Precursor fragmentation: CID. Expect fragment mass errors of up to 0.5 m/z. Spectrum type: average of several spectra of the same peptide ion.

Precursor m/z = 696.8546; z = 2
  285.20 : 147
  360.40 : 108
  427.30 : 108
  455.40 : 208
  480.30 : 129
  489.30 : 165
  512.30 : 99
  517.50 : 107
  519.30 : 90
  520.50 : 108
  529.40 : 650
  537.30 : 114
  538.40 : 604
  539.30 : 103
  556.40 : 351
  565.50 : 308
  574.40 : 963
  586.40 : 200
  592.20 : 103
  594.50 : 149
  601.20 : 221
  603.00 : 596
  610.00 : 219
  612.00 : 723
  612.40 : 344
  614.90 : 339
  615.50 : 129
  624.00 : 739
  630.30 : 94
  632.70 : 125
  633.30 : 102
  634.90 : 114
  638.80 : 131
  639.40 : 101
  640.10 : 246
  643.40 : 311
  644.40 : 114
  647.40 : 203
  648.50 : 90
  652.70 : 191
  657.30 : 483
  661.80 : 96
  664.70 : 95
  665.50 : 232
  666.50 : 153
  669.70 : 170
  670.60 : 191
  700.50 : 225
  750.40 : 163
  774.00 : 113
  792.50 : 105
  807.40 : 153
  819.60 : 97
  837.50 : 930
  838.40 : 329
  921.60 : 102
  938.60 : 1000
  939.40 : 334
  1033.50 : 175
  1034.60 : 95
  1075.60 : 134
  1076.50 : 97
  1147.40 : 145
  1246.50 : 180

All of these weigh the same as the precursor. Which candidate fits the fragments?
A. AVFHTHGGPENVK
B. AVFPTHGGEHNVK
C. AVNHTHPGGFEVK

Answer: A, AVFHTHGGPENVK.

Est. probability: 99%
Fragment annotation:
360.40	y_3
489.30	y_4
586.40	y_5
643.40	y_6
700.50	y_7
837.50	y_8
938.60	y_9
1075.60	y_10
612.00	y_11++
455.40	b_4
556.40	b_5
750.40	b_7
807.40	b_8
1033.50	b_10
517.50	b_10++
574.40	b_11++
624.00	b_12++
427.30	a_4
538.40	b_5-H2O or y_10++
644.40	y_6 M+1
838.40	y_8 M+1
939.40	y_9 M+1
1034.60	b_10 M+1
1076.50	y_10 M+1